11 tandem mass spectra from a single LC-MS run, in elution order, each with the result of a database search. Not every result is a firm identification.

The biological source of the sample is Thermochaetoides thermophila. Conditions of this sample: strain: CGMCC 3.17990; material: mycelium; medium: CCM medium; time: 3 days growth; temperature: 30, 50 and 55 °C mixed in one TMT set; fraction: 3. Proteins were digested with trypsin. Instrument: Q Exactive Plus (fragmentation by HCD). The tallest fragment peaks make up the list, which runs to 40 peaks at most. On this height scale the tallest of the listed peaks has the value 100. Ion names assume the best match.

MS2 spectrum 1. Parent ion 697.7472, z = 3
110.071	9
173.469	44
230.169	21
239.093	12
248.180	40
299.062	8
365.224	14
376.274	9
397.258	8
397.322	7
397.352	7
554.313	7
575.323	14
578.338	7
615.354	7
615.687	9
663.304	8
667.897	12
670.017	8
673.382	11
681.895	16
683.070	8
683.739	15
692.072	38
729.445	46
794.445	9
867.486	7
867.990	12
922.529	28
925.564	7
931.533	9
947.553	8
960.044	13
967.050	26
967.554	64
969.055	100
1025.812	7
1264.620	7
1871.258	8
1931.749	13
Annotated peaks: -
Call: none found

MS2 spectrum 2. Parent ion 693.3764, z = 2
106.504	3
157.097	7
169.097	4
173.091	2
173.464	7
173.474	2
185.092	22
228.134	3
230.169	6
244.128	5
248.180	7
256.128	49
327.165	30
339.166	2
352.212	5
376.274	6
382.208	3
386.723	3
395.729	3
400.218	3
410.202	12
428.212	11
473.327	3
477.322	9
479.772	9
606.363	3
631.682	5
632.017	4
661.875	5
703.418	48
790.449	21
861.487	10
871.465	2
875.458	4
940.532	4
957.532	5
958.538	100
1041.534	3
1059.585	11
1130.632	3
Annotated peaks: -
Call: unknown

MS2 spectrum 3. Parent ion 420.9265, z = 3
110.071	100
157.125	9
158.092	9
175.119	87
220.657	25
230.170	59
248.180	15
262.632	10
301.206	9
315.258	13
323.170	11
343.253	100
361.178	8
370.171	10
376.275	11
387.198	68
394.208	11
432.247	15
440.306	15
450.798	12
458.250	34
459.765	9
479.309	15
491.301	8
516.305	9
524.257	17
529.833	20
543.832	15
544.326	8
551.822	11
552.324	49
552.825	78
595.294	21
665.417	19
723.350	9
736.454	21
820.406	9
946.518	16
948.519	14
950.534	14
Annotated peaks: y1 = 175.119, y3 = 361.178, y6^2 = 459.765, b1 = 343.253, b4^2 = 450.798, b5^2 = 479.309, b6^2 = 543.832, y1-NH3 = 158.092, a1 = 315.258, cleaved tag = 230.170
Call: [TMT6plex]-LK[TMT6plex]AEGER [40%] or anything else [60%]
Probably mixed in: [TMT6plex]-LPPQAHPDR, charge 3, m/z 420.57; its peaks: y3 = 387.198, b2 = 440.306, y4 = 524.257, y5 = 595.294, b4 = 665.417, y6 = 723.350, b5 = 736.454, y7 = 820.406

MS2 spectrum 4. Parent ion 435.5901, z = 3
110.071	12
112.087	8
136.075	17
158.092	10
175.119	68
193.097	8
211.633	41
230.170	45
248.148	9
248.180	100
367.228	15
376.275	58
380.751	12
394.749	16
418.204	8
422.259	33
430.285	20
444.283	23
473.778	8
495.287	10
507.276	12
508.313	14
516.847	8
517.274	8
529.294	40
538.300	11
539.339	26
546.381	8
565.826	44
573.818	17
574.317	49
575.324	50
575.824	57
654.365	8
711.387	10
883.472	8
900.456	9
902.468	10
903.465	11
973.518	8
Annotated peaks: -
Call: unassigned

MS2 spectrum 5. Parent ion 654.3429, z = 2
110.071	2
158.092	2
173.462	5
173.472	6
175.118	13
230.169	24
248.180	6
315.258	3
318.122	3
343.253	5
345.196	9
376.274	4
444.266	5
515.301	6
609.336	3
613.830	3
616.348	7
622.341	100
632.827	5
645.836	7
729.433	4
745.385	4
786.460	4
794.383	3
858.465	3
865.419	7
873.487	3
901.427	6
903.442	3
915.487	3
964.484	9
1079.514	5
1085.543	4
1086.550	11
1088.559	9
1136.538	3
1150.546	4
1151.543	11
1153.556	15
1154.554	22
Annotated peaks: y1 = 175.118, b1 = 343.253, b4 = 745.385, b5 = 858.465, b6 = 915.487, y1-NH3 = 158.092, y8-CH4SO = 901.427, a1 = 315.258, precursor-CH4SO^2 = 622.341, cleaved tag = 230.169
Call: [TMT6plex]-IC[Carbamidomethyl]QNLGM[Oxidation]AR [80%] or anything else [20%]

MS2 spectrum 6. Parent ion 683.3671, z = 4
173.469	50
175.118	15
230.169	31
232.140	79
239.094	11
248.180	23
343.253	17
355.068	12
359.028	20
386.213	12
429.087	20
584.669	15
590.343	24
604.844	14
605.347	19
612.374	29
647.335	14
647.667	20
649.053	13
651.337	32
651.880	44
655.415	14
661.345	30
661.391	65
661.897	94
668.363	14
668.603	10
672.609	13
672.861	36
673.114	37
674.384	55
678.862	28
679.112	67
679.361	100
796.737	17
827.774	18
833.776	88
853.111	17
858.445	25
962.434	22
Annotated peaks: y1 = 175.118, y2 = 232.140, y9 = 962.434, y19^3 = 796.737, b1 = 343.253, b11^3 = 590.343, b18^3 = 833.776, precursor-H2O^4 = 678.862, precursor-NH3^4 = 679.112, cleaved tag = 230.169, precursor-NH3^4 13C = 679.361
Call: [TMT6plex]-IPFRPGRQDK[TMT6plex]DVSAC[Carbamidomethyl]TPDGR [40%] or anything else [60%]

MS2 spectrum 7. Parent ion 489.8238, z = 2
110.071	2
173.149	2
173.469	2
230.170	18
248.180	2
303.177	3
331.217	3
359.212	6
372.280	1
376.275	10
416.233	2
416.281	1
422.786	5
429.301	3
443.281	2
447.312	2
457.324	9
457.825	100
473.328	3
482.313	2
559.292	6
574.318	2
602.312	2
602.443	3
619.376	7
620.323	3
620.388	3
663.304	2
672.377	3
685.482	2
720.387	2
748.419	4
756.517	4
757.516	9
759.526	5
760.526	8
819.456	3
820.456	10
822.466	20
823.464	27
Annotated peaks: -
Call: unknown

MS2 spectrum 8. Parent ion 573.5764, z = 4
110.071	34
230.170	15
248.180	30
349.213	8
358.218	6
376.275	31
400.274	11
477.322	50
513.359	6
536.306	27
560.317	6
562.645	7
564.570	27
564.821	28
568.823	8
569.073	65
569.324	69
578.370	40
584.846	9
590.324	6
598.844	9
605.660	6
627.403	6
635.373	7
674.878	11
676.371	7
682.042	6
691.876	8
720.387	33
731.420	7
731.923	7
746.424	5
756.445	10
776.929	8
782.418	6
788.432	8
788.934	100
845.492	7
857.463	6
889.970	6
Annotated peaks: -
Call: no reliable match

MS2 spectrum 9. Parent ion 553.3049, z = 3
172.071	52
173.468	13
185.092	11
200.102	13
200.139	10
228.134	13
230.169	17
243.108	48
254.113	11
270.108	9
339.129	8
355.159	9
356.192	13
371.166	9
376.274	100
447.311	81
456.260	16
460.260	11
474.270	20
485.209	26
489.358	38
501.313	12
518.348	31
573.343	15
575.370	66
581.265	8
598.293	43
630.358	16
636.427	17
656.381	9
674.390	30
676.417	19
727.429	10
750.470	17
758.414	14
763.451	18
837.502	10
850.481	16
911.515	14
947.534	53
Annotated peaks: y5 = 501.313, y6 = 630.358, y7 = 758.414, b2 = 460.260, b3 = 573.343, b4 = 674.390, b4-H2O = 656.381, cleaved tag = 230.169
Call: [TMT6plex]-TELTPEQEAAALR [90%]
Taxon: Chaetomium thermophilum
Residues the ladder does not order: T1-E2, P5-E6, A9-R13

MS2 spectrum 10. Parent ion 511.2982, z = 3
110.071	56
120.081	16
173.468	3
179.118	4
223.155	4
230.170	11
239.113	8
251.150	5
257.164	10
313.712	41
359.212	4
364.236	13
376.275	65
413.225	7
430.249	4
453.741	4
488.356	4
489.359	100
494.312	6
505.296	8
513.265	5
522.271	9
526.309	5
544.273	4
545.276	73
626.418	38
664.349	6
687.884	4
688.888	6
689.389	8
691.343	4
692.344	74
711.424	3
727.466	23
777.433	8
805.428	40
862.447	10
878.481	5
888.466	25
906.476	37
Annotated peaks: y6 = 692.344, y7 = 805.428, b1 = 359.212, b4 = 727.466, b4^2 = 364.236, y5-NH3 = 544.273, precursor-H2O^3 = 505.296, cleaved tag = 230.170
Call: [TMT6plex]-EVIRIMDSLAR [30%] or anything else [70%]

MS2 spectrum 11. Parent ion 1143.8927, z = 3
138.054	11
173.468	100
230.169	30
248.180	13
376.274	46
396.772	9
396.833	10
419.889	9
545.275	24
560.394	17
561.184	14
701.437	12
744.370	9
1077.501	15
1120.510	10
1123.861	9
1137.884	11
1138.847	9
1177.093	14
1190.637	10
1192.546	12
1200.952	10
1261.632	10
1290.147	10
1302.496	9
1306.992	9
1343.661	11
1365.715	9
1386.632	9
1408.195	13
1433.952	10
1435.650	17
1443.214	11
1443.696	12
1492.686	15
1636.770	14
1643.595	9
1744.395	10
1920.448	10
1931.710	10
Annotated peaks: y1 = 376.274, y3 = 560.394, y9 = 1190.637, y18^2 = 1177.093, y21^2 = 1343.661, y23^2 = 1443.214, b3 = 545.275, b5 = 744.370, b8 = 1077.501, b17^2 = 1120.510, b23^2 = 1435.650, precursor-H2O^3 = 1137.884, cleaved tag = 230.169
Call: [TMT6plex]-AEDAQFADVFEEMLREEGISEEDLAK[TMT6plex] [60%] or anything else [40%]